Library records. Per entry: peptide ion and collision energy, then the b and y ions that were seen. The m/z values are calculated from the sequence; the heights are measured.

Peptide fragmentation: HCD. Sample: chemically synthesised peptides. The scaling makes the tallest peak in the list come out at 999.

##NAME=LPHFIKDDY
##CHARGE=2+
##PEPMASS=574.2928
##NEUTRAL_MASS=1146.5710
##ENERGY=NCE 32
- 469.224 | 999 = y7++
- 517.751 | 452 = y8++
- 800.383 | 306 = y6
- 540.230 | 260 = y4
- 653.314 | 196 = y5
- 937.441 | 195 = y7
- 182.081 | 179 = y1
- 348.203 | 99 = b3
- 495.271 | 90 = b4
- 297.108 | 84 = y2
- 211.144 | 73 = b2
- 483.756 | 53 = b8++
- 1034.494 | 32 = y8
- 608.355 | 30 = b5
- 966.504 | 16 = b8
- 851.477 | 15 = b7
- 412.135 | 10 = y3
- 736.450 | 5 = b6

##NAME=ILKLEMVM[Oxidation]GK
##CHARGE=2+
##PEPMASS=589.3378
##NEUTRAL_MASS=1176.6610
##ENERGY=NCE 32
- 476.254 | 999 = y8++
- 823.405 | 838 = y7
- 951.500 | 527 = y8
- 710.321 | 496 = y6
- 532.796 | 371 = y9++
- 581.279 | 218 = y5
- 351.170 | 194 = y3
- 227.175 | 188 = b2
- 468.354 | 179 = b4
- 147.113 | 140 = y1
- 450.238 | 135 = y4
- 204.134 | 123 = y2
- 1064.584 | 72 = y9
- 355.270 | 69 = b3
- 827.506 | 38 = b7
- 728.438 | 28 = b6
- 597.397 | 26 = b5
- 299.202 | 21 = b5++

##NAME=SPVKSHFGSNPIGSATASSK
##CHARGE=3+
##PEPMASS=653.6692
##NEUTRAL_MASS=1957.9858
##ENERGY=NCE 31
- 708.352 | 999 = y8
- 521.259 | 488 = b10++
- 918.489 | 344 = y10
- 459.748 | 315 = y10++
- 569.786 | 298 = b11++
- 821.436 | 185 = y9
- 1041.511 | 184 = b10
- 185.092 | 116 = b2
- 392.211 | 101 = b7++
- 392.214 | 101 = y4
- 651.331 | 99 = y7
- 321.177 | 99 = y3
- 838.424 | 98 = y17++
- 284.160 | 92 = b3
- 147.113 | 86 = y1
- 626.328 | 82 = b12++
- 564.299 | 82 = y6
- 464.238 | 72 = b9++
- 234.145 | 67 = y2
- 493.262 | 66 = y5
- 420.722 | 60 = b8++
- 887.958 | 59 = y18++
- 783.415 | 49 = b7
- 774.376 | 48 = y16++
- 1176.585 | 47 = y13
- 1032.532 | 39 = y11
- 927.468 | 28 = b9
- 840.436 | 27 = b8
- 516.770 | 19 = y11++

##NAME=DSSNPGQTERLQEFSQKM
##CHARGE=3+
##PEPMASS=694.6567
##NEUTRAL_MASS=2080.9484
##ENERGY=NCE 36
- 839.914 | 999 = y14++
- 278.153 | 711 = y2
- 203.066 | 625 = b2
- 791.388 | 274 = y13++
- 150.058 | 214 = y1
- 493.244 | 203 = y4
- 640.312 | 159 = y5
- 698.848 | 132 = y11++
- 406.212 | 108 = y3
- 762.877 | 100 = y12++
- 648.324 | 74 = y10++
- 290.098 | 69 = b3
- 896.936 | 69 = y15++
- 404.141 | 61 = b4
- 769.355 | 59 = y6
- 897.413 | 59 = y7
- 940.452 | 56 = y16++
- 1010.498 | 52 = y8
- 583.803 | 32 = y9++

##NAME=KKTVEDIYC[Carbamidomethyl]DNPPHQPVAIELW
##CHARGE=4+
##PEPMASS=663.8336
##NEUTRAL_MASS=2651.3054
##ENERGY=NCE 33
- 205.097 | 999 = y1
- 129.102 | 312 = b2++
- 318.181 | 260 = y2
- 1047.010 | 246 = b18++
- 913.431 | 195 = b15++
- 814.467 | 97 = b7
- 1011.491 | 91 = b17++
- 609.289 | 86 = b15+++
- 1168.073 | 80 = b20++
- 1103.552 | 80 = b19++
- 701.383 | 67 = b6
- 257.197 | 65 = b2
- 849.401 | 60 = b14++
- 683.819 | 57 = b11++
- 586.356 | 42 = b5
- 977.530 | 39 = b8
- 626.798 | 38 = b10++
- 1252.588 | 34 = b10
- 457.313 | 29 = b4
- 489.269 | 26 = b8++
- 674.663 | 26 = b17+++
- 351.195 | 25 = b6++
- 407.737 | 22 = b7++
- 1366.631 | 22 = b11
- 569.284 | 18 = b9++
- 641.640 | 15 = b16+++
- 961.957 | 14 = b16++
- 358.245 | 13 = b3
- 1137.561 | 11 = b9
- 447.224 | 10 = y3
- 698.342 | 8 = b18+++
- 293.682 | 5 = b5++

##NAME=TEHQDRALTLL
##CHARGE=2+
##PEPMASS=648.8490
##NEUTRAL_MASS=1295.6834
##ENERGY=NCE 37
- 929.541 | 999 = y8
- 1066.600 | 530 = y9
- 476.236 | 486 = b8++
- 419.694 | 441 = b7++
- 801.483 | 392 = y7
- 533.804 | 309 = y9++
- 951.464 | 280 = b8
- 1052.512 | 257 = b9
- 526.760 | 238 = b9++
- 686.456 | 238 = y6
- 368.156 | 227 = b3
- 132.102 | 224 = y1
- 245.186 | 211 = y2
- 838.380 | 196 = b7
- 384.175 | 189 = b6++
- 231.098 | 151 = b2
- 767.343 | 127 = b6
- 306.125 | 79 = b5++
- 496.215 | 65 = b4

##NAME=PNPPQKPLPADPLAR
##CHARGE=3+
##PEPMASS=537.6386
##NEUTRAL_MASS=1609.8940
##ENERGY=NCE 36
- 456.293 | 999 = y4
- 949.547 | 388 = y9
- 212.103 | 335 = b2
- 739.410 | 332 = y7
- 700.406 | 196 = y13++
- 370.208 | 117 = y7++
- 642.357 | 90 = y6
- 571.320 | 77 = y5
- 175.119 | 69 = y1
- 651.880 | 53 = y12++
- 1077.641 | 42 = y10
- 539.324 | 31 = y10++
- 228.650 | 31 = y4++
- 852.494 | 31 = y8
- 359.240 | 23 = y3
- 246.156 | 21 = y2
- 309.156 | 18 = b3
- 534.267 | 16 = b5
- 1302.753 | 16 = y12
- 1205.700 | 15 = y11
- 406.208 | 12 = b4
- 872.499 | 5 = b8
- 757.428 | 4 = y14++
- 426.751 | 4 = y8++
- 380.211 | 3 = b7++

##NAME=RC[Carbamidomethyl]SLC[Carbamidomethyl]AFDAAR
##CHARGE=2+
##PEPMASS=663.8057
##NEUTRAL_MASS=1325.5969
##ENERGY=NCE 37
- 175.119 | 999 = y1
- 317.193 | 994 = y3
- 1010.418 | 923 = b8
- 1170.503 | 305 = y10
- 748.323 | 277 = b6
- 677.286 | 148 = b5
- 517.255 | 135 = b4
- 1081.455 | 129 = b9
- 810.356 | 125 = y7
- 923.440 | 117 = y8
- 895.391 | 107 = b7
- 246.156 | 104 = y2
- 1152.492 | 98 = b10
- 650.326 | 96 = y6
- 374.665 | 89 = b6++

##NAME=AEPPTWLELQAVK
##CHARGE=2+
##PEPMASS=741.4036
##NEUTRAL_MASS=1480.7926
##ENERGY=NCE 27
- 641.364 | 999 = y11++
- 1184.667 | 28 = y10
- 1281.720 | 24 = y11
- 592.837 | 23 = y10++
- 201.087 | 16 = b2
- 800.488 | 12 = y7
- 147.113 | 10 = y1
- 986.567 | 9 = y8
- 687.404 | 7 = y6
- 1087.615 | 6 = y9
- 246.181 | 5 = y2
- 558.361 | 4 = y5
- 317.218 | 4 = y3
- 298.140 | 3 = b3
- 682.320 | 3 = b6
- 445.277 | 3 = y4
- 795.404 | 2 = b7
- 395.193 | 2 = b4
- 544.311 | 2 = y9++
- 1335.694 | 1 = b12
- 1236.626 | 1 = b11
- 1165.589 | 1 = b10

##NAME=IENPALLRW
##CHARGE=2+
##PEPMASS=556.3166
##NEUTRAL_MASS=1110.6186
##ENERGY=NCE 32
- 755.456 | 999 = y6
- 869.499 | 665 = y7
- 243.134 | 460 = b2
- 378.232 | 261 = y6++
- 998.542 | 202 = y8
- 587.366 | 183 = y4
- 658.404 | 168 = y5
- 474.282 | 138 = y3
- 357.177 | 112 = b3
- 361.198 | 71 = y2
- 435.253 | 51 = y7++
- 205.097 | 23 = y1
- 907.536 | 9 = b8
- 638.351 | 8 = b6
- 454.230 | 6 = b4
- 525.267 | 5 = b5
- 294.187 | 3 = y4++